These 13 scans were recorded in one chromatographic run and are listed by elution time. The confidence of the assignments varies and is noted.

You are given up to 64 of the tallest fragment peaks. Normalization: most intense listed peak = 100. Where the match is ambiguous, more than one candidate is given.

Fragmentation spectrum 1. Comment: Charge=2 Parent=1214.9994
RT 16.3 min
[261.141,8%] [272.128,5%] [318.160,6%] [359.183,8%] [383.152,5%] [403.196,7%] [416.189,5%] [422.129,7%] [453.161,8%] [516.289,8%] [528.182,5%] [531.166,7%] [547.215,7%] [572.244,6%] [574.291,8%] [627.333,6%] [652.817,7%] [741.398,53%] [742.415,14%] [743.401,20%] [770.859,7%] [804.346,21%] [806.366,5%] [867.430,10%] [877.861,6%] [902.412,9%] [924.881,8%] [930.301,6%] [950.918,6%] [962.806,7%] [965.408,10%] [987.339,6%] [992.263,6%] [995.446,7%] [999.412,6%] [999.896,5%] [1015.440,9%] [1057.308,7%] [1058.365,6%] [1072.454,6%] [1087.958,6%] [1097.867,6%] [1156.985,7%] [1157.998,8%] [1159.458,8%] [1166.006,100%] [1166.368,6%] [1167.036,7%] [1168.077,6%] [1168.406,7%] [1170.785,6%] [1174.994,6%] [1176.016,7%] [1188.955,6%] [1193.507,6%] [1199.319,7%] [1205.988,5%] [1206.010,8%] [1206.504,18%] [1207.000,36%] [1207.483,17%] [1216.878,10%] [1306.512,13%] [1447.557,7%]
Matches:
  GMKDDKEEEEDGTGS[Phospho]PQLNNR - 0.90
Mods: phosphorylation on S15
Molecular formula: C92H150N29O44PS
Precursor mass error: -0.3 ppm
Explained intensity: 45%
Cleavages seen: 8 of 20
Explained peaks: 1166.006 [precursor-H3PO4^2] | 741.398 [y6] | 1207.000 [precursor-NH3^2 M+1] | 804.346 [b7] | 1206.504 [precursor-NH3^2] | 1306.512 [b11] | 965.408 [y8] | 867.430 [y8-H3PO4] | 516.289 [y4] | 547.215 [b5] | 1447.557 [b13-NH3] | 877.861 [y15^2] | 999.412 [y17^2] | 1205.988 [precursor-H2O^2]

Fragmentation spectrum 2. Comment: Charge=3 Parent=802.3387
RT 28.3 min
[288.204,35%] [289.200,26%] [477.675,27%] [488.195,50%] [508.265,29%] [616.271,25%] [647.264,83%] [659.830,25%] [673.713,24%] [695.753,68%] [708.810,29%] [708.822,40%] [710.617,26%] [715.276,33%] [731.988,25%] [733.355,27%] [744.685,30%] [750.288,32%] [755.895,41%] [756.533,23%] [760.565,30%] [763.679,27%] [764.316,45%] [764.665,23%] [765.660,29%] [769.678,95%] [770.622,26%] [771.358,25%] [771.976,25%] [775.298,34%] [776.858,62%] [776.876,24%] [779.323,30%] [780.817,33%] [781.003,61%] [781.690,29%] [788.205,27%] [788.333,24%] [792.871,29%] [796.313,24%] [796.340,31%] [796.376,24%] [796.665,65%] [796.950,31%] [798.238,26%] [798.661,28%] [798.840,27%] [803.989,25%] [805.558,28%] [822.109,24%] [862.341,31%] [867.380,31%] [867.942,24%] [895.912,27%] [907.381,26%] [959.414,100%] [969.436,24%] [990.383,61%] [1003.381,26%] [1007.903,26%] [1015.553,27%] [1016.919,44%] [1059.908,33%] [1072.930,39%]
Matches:
  DKEDPQEM[Oxidation]PHS[Phospho]PLGSM[Oxidation]PEIR - 0.85
Mods: oxidation on M8, phosphorylation on S11 and oxidation on M16
Molecular formula: C96H154N27O39PS2
Precursor mass error: -5.5 ppm
Explained intensity: 29%
Cleavages seen: 5 of 19
Explained peaks: 959.414 [y16^2] | 769.678 [precursor-H3PO4^3] | 695.753 [b11^2] | 796.665 [precursor-NH3^3] | 488.195 [b4] | 1016.919 [y17^2] | 708.822 [y12^2] | 1072.930 [y18-NH3^2] | 288.204 [y2] | 796.340 [precursor-H2O^3] | 508.265 [y9^2] | 733.355 [y13-H3PO4^2] | 659.830 [y12-H3PO4^2]

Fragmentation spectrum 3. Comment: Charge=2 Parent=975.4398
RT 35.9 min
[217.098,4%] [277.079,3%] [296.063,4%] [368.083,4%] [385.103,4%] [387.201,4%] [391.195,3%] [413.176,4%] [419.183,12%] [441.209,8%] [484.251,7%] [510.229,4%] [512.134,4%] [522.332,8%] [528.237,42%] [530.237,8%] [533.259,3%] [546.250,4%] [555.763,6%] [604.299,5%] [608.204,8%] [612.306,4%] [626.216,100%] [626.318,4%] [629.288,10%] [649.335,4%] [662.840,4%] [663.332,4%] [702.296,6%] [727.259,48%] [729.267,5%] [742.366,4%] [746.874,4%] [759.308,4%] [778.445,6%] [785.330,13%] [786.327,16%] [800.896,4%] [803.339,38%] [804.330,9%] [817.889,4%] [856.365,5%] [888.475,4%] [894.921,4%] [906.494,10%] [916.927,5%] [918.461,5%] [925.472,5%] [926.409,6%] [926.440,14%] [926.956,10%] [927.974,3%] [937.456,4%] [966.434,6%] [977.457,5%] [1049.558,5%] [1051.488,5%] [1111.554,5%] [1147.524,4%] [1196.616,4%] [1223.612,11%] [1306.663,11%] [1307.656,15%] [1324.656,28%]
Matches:
  SGHHPGETPPLITPGS[Phospho]AQS - 0.85
  SGHHPGETPPLITPGSAQS[Phospho] - 0.05
The site of the modification is ambiguous.
Mods: phosphorylation on S16
Molecular formula: C80H125N24O31P
Precursor mass error: -1.5 ppm
Explained intensity: 65%
Cleavages seen: 6 of 18
Explained peaks (first sequence): 626.216 [y6] | 727.259 [y7] | 528.237 [y6-H3PO4] | 803.339 [b8] | 1324.656 [b13] | 1307.656 [b13-H2O M+1] | 926.440 [precursor-H3PO4^2] | 785.330 [b8-H2O] | 419.183 [b4] | 1306.663 [b13-H2O] | 1223.612 [b12] | 629.288 [y7-H3PO4] | 608.204 [y6-H2O] | 702.296 [b7] | 555.763 [b11^2] | 966.434 [precursor-H2O^2] | 1049.558 [y11-H3PO4] | 662.840 [b13^2] | 296.063 [int. GS[Phospho]A] | 1147.524 [y11] | 512.134 [y5-NH3] | 742.366 [y8-H3PO4] | 612.306 [b12^2]

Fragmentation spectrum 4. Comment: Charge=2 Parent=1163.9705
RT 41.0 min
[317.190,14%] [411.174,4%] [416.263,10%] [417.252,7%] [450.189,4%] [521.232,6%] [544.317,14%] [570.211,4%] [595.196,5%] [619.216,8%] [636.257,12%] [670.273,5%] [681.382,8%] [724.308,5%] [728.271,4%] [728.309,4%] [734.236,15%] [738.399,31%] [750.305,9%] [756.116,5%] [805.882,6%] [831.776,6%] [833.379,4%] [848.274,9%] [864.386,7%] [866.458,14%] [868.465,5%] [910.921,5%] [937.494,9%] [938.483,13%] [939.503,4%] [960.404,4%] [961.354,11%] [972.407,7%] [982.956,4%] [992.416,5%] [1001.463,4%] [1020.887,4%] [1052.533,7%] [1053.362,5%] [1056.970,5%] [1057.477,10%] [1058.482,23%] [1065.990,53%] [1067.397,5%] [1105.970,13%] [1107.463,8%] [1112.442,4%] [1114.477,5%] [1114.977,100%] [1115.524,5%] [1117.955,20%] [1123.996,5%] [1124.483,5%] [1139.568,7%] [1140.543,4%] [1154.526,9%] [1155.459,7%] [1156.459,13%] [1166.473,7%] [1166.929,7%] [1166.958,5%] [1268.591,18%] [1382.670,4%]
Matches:
  [Gln->pyro-Glu]-QSLS[Phospho]S[Phospho]ADNLESDAQGHQVAAR - 0.35
  [Gln->pyro-Glu]-QS[Phospho]LS[Phospho]SADNLESDAQGHQVAAR - 0.35
  [Gln->pyro-Glu]-QS[Phospho]LSS[Phospho]ADNLESDAQGHQVAAR - 0.25
The site of the modification is ambiguous.
Explained peaks (first sequence): 1114.977 [precursor-H3PO4^2] | 738.399 [y7] | 1268.591 [y12] | 734.236 [b7-H3PO4] | 544.317 [y5] | 317.190 [y3] | 866.458 [y8] | 961.354 [b9-H3PO4] | 416.263 [y4] | 937.494 [y9] | 848.274 [b8-H3PO4] | 681.382 [y6] | 619.216 [b6-H3PO4] | 1052.533 [y10] | 1139.568 [y11] | 1155.459 [precursor-NH3^2] | 805.882 [y15^2] | 992.416 [b19-H3PO4^2]

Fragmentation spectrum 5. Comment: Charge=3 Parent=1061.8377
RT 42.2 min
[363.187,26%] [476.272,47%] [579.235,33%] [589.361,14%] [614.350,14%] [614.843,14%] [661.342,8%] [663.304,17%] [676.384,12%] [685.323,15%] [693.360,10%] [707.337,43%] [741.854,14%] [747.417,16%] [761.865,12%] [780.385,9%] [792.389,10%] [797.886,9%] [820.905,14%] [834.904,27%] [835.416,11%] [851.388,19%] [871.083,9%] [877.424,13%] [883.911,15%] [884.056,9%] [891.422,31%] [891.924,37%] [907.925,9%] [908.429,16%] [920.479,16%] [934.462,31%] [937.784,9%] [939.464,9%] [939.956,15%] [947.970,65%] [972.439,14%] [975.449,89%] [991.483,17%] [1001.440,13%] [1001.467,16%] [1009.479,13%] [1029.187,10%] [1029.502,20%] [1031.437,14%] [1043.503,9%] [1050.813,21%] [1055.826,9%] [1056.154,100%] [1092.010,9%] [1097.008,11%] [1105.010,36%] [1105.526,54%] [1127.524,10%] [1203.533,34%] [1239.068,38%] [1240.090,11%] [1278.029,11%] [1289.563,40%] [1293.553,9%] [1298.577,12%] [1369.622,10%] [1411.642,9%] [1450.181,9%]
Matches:
  TGQEYKPGNPPAEIGQNISSNS[Phospho]SASILESK - 0.45
  TGQEYKPGNPPAEIGQNISSNSS[Phospho]ASILESK - 0.45
The site of the modification is ambiguous.
Explained peaks (first sequence): 1056.154 [precursor-NH3^3] | 975.449 [b9] | 947.970 [b18^2] | 476.272 [y4] | 707.337 [b6] | 1289.563 [y12] | 1239.068 [y24^2] | 891.924 [b17^2 M+1] | 1105.010 [y21^2] | 579.235 [b5] | 891.422 [b17^2] | 363.187 [y3] | 851.388 [y16^2] | 991.483 [b19^2] | 747.417 [y7] | 908.429 [y17^2 M+1] | 1001.467 [y9] | 685.323 [b13^2] | 741.854 [b14^2] | 589.361 [y5] | 972.439 [y18^2] | 676.384 [y6] | 761.865 [b15-NH3^2] | 1369.622 [b13] | 1029.187 [precursor-H3PO4^3] | 1092.010 [b21^2] | 939.464 [b18-NH3^2] | 907.925 [y17^2] | 1055.826 [precursor-H2O^3]

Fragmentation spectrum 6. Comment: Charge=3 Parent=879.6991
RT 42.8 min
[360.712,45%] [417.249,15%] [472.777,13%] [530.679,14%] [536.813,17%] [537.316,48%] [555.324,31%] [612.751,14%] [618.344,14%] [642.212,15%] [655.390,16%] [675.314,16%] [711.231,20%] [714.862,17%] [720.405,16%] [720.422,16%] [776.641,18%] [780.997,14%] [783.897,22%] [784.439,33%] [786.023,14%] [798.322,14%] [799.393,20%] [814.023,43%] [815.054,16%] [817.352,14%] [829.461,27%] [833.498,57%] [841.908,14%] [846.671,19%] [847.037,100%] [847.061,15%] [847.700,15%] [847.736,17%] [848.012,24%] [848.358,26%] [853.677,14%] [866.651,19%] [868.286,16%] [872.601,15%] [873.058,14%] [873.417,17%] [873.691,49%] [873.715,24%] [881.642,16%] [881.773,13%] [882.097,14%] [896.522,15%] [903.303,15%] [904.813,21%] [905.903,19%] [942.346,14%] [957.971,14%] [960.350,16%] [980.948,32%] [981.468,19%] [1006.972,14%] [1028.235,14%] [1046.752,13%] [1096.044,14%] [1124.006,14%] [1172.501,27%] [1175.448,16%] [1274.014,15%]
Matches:
  VPS[Phospho]YDS[Phospho]FDSEDYPAALPNHKPK - 0.45
  VPSY[Phospho]DS[Phospho]FDSEDYPAALPNHKPK - 0.35
The site of the modification is ambiguous.
Explained peaks (first sequence): 847.037 [precursor-H3PO4^3] | 833.498 [y7] | 873.691 [precursor-H2O^3] | 360.712 [y6^2] | 783.897 [y14^2] | 711.231 [b6-H3PO4] | 846.671 [y21^3] | 536.813 [y10^2] | 720.422 [y6] | 642.212 [b5] | 417.249 [y7^2] | 618.344 [y11^2] | 1006.972 [y18-H3PO4^2]

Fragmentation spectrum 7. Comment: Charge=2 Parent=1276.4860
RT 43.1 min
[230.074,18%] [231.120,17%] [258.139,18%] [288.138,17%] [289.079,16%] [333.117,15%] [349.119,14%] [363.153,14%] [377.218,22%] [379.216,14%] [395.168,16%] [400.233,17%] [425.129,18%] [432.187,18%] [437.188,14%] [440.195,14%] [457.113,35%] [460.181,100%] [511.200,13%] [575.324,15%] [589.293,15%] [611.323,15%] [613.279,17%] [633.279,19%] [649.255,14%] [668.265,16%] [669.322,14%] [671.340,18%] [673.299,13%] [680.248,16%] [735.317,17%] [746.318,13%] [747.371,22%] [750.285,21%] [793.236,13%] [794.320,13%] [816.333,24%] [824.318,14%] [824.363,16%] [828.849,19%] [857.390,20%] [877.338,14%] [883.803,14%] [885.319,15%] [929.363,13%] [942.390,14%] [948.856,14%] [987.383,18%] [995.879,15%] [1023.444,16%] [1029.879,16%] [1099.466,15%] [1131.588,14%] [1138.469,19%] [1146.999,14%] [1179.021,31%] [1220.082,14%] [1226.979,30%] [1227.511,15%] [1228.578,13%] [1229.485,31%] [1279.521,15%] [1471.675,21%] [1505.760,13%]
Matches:
  S[Phospho]NM[Oxidation]S[Phospho]VARSDDTLDEEDSFVMK - 0.25
  S[Phospho]NM[Oxidation]SVARS[Phospho]DDTLDEEDSFVMK - 0.15
  SNM[Oxidation]S[Phospho]VARS[Phospho]DDTLDEEDSFVMK - 0.10
The site of the modification is ambiguous.
Explained peaks (first sequence): 377.218 [y3] | 611.323 [y5] | 1099.466 [y9] | 1227.511 [precursor-H3PO4^2] | 824.318 [b7-H3PO4]

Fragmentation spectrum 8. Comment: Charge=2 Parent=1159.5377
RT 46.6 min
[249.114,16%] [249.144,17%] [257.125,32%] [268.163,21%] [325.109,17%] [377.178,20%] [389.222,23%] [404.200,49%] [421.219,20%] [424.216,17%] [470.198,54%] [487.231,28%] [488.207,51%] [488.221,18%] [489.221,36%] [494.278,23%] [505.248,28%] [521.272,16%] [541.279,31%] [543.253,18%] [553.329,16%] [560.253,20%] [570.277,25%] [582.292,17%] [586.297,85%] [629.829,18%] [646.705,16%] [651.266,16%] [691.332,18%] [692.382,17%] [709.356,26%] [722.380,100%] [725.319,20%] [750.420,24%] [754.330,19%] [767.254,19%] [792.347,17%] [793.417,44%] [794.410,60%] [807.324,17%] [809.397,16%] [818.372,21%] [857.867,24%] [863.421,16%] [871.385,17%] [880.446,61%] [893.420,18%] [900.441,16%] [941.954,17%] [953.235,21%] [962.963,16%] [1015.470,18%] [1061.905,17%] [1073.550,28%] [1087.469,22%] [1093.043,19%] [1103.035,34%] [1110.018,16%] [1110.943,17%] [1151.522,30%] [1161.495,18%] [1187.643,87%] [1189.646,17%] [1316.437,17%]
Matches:
  QQFTVSSGES[Phospho]PPLSAGNIYQK - 0.80
  QQFTVSS[Phospho]GESPPLSAGNIYQK - 0.05
The site of the modification is ambiguous.
Explained peaks (first sequence): 722.380 [y6] | 1187.643 [y11] | 586.297 [b5-H2O] | 880.446 [y8] | 404.200 [b3] | 793.417 [y7] | 257.125 [b2] | 487.231 [b4-H2O] | 505.248 [b4] | 1073.550 [y10-NH3] | 818.372 [b8-NH3] | 377.178 [int. QFT] | 691.332 [b6] | 488.221 [b4-NH3] | 863.421 [y8-NH3]

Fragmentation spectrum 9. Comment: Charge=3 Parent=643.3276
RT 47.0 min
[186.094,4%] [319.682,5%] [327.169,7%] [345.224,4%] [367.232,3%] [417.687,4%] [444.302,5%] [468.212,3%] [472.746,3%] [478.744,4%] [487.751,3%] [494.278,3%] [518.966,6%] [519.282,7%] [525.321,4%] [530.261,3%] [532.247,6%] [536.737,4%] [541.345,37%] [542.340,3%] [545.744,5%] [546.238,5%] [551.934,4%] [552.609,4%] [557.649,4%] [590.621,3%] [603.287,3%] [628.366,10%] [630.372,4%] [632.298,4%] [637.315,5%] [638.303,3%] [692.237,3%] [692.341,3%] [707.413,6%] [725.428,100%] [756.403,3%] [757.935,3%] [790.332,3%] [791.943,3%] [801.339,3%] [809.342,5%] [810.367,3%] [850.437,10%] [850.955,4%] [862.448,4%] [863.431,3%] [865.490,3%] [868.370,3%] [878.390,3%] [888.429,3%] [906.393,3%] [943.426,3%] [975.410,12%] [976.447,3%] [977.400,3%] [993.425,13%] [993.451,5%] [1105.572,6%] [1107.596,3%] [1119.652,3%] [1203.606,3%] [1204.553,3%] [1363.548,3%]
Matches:
  DLSTS[Phospho]PKPSPIPSPVLGR - 0.98
Mods: phosphorylation on S5
Molecular formula: C82H139N22O29P
Precursor mass error: -10.7 ppm
Explained intensity: 53%
Cleavages seen: 9 of 17
Explained peaks: 725.428 [y7] | 541.345 [y5] | 993.425 [b9] | 975.410 [b9-H2O] | 850.437 [y16^2] | 707.413 [y7-H2O] | 809.342 [b7] | 545.744 [b10^2] | 345.224 [y3] | 536.737 [b10-H2O^2] | 367.232 [int. PVLG] | 756.403 [y14^2] | 1119.652 [y11] | 906.393 [b8] | 757.935 [y15-H3PO4^2]

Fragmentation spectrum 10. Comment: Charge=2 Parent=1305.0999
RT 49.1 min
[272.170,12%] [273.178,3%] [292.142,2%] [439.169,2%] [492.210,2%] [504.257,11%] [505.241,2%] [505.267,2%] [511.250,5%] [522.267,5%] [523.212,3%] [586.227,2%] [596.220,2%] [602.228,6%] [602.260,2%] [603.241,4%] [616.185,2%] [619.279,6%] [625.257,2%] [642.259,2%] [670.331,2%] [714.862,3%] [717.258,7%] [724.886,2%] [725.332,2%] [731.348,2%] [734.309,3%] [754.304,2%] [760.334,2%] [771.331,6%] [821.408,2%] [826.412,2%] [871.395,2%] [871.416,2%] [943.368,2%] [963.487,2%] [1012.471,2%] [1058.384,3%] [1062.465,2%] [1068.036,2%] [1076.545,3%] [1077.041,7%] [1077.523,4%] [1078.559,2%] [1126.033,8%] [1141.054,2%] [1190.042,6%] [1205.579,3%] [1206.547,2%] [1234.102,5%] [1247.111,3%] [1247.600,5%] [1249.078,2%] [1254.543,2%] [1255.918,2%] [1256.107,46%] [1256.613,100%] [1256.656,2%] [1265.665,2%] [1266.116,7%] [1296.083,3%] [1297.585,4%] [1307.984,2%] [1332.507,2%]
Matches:
  MVEPENAVTITPLRPEDDYS[Phospho]PR - 0.99
Mods: phosphorylation on S20
Molecular formula: C109H174N29O41PS
Precursor mass error: -1.1 ppm
Explained intensity: 65%
Cleavages seen: 8 of 21
Explained peaks: 1256.613 [precursor-H3PO4^2 M+1] | 1256.107 [precursor-H3PO4^2] | 272.170 [y2] | 504.257 [y4-H3PO4] | 717.258 [y5] | 1190.042 [y20^2] | 619.279 [y5-H3PO4] | 771.331 [b7] | 602.228 [y4] | 511.250 [int. PENAV] | 1296.083 [precursor-H2O^2] | 734.309 [y6-H3PO4] | 1058.384 [y8] | 1076.545 [y19-H3PO4^2] | 821.408 [y14-H3PO4^2] | 754.304 [b7-NH3] | 963.487 [y17-H3PO4^2] | 1012.471 [y17^2] | 439.169 [y3] | 1141.054 [y20-H3PO4^2]

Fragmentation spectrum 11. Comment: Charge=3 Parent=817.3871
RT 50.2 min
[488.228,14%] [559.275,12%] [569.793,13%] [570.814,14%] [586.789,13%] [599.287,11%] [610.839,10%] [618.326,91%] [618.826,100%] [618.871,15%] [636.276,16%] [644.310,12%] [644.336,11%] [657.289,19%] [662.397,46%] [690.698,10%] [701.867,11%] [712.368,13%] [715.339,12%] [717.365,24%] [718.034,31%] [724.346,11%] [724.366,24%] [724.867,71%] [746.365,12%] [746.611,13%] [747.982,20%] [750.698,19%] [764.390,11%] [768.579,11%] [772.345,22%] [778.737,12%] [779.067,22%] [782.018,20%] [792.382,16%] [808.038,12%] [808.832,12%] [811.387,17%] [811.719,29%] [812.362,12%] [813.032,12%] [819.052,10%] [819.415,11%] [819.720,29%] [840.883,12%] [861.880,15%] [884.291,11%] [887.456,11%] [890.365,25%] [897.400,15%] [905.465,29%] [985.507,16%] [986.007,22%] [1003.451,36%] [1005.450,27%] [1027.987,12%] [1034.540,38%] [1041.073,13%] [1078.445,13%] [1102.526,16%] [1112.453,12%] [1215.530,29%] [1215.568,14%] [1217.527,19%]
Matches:
  T[Phospho]TTPPPSQIPDPPFSSPITPHR - 0.35
  TTT[Phospho]PPPSQIPDPPFSSPITPHR - 0.15
  TT[Phospho]TPPPSQIPDPPFSSPITPHR - 0.05
The site of the modification is ambiguous.
Explained peaks (first sequence): 618.826 [y11^2 M+1] | 618.326 [y11^2] | 1003.451 [b9] | 905.465 [b9-H3PO4] | 811.719 [precursor-NH3^3] | 1215.530 [b11] | 890.365 [b8] | 724.366 [y13^2] | 986.007 [y18^2 M+1] | 811.387 [precursor-H2O^3] | 985.507 [y18^2] | 792.382 [b8-H3PO4] | 569.793 [y10^2]

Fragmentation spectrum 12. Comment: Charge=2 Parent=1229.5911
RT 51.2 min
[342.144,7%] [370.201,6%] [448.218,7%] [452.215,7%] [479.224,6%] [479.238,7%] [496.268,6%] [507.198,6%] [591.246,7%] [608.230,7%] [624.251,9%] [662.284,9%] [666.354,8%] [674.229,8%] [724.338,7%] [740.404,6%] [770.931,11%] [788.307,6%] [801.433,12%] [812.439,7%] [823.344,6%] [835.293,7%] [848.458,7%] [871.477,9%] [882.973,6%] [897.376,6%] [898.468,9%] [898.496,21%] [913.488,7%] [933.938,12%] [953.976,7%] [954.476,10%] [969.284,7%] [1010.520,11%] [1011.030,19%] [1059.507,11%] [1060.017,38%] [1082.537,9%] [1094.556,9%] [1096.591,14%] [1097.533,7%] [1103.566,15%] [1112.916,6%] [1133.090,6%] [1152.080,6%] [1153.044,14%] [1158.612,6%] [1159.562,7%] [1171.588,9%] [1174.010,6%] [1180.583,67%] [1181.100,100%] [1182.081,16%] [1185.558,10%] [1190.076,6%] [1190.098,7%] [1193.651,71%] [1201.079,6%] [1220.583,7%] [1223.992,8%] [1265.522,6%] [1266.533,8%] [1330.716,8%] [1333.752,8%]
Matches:
  GPGEPDSPT[Phospho]PLHPPTPPILSTDR - 0.70
  GPGEPDS[Phospho]PTPLHPPTPPILSTDR - 0.20
The site of the modification is ambiguous.
Explained peaks (first sequence): 1193.651 [y11] | 1180.583 [precursor-H3PO4^2] | 898.496 [y8] | 1011.030 [y19-H3PO4^2 M+1] | 1103.566 [y21-H3PO4^2] | 1096.591 [y10] | 801.433 [y7] | 1010.520 [y19-H3PO4^2] | 1059.507 [y19^2] | 770.931 [y14^2] | 624.251 [b12-H2O^2] | 1266.533 [b12 M+1] | 1330.716 [y12] | 1220.583 [precursor-H2O^2] | 812.439 [y15-H3PO4^2] | 1152.080 [y22-H3PO4^2] | 1201.079 [y22^2] | 1265.522 [b12]

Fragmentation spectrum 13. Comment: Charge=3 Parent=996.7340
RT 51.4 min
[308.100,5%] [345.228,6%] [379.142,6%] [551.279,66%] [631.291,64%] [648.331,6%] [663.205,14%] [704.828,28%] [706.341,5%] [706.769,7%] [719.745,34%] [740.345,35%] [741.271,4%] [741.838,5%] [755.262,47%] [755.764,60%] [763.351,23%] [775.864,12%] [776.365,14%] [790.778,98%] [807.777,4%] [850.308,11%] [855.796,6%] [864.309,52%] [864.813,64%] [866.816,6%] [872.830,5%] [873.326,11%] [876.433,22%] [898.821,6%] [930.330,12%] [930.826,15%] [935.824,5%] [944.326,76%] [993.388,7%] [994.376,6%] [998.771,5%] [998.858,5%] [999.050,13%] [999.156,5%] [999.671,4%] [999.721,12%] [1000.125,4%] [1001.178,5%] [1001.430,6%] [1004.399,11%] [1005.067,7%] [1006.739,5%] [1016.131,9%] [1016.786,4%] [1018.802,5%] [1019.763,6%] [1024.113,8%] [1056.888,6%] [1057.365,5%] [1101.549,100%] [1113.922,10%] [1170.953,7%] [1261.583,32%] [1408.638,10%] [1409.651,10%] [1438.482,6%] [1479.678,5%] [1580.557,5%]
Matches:
  AMDNHS[Phospho]DSEEELAAFC[Carbamidomethyl]PQLDDSTVAR - 0.60
  AMDNHSDS[Phospho]EEELAAFC[Carbamidomethyl]PQLDDSTVAR - 0.25
The site of the modification is ambiguous.
Explained peaks (first sequence): 1101.549 [y10] | 790.778 [b14^2] | 944.326 [b16^2] | 551.279 [y10^2] | 864.813 [b15^2 M+1] | 631.291 [y11^2] | 755.764 [b13^2 M+1] | 864.309 [b15^2] | 755.262 [b13^2] | 740.345 [y13^2] | 719.745 [b12^2] | 1261.583 [y11] | 704.828 [y12^2] | 763.351 [y7] | 876.433 [y8] | 663.205 [b11^2] | 776.365 [y14^2 M+1] | 775.864 [y14^2] | 1409.651 [y12 M+1] | 1408.638 [y12] | 1170.953 [b20^2] | 379.142 [int. AFC[Carbamidomethyl]] | 345.228 [y3] | 1438.482 [b12] | 648.331 [y6] | 1056.888 [b18^2] | 855.796 [b15-NH3^2] | 1580.557 [b14] | 1479.678 [y13] | 935.824 [b16-NH3^2]

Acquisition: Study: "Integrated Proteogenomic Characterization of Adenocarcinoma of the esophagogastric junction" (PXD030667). The specimen is from Homo sapiens. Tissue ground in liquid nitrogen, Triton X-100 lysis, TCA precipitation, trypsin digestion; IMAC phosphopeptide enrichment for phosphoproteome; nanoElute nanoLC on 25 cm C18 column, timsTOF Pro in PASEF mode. The protease used was trypsin.